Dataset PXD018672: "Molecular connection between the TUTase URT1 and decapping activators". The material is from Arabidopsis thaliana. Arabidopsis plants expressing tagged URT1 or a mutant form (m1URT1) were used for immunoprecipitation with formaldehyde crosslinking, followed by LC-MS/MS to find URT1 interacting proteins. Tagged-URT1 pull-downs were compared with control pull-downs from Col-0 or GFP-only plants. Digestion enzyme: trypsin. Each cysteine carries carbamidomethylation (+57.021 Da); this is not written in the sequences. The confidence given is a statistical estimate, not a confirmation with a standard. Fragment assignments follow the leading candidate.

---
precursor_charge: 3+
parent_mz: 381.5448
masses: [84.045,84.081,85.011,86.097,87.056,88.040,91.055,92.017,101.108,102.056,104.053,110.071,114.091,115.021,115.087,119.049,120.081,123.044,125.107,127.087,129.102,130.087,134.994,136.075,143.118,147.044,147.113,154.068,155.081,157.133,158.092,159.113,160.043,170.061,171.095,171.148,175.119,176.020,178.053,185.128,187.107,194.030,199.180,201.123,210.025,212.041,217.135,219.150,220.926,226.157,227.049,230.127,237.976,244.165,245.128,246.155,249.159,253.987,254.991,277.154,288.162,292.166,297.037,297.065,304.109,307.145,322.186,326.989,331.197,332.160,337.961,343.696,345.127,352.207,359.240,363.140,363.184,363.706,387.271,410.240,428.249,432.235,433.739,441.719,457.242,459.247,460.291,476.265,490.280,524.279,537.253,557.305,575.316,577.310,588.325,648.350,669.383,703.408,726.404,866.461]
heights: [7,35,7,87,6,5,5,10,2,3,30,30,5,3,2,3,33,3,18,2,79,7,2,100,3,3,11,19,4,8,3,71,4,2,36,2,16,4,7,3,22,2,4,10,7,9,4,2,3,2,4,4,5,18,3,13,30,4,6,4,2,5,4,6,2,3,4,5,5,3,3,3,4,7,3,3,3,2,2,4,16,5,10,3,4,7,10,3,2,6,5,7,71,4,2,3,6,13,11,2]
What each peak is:
m/z 84.081: imm K-NH3
m/z 86.097: imm L/I
m/z 88.040: imm D
m/z 101.108: imm K
m/z 136.075: imm Y
m/z 158.092: y1-NH3
m/z 175.119: y1
m/z 246.155: y2
m/z 249.159: a2
m/z 277.154: b2
m/z 288.162: y5 2+
m/z 343.696: y6-NH3 2+
m/z 352.207: y6 2+
m/z 359.240: y3
m/z 433.739: y7 2+
m/z 460.291: y4
m/z 490.280: y8 2+
m/z 557.305: y5-H2O
m/z 575.316: y5
m/z 703.408: y6
m/z 866.461: y7
Top hit: YIYKDTIAR - firm
Mods: none; Calculated mass: 1141.6132 Da; Residues the ladder does not order: none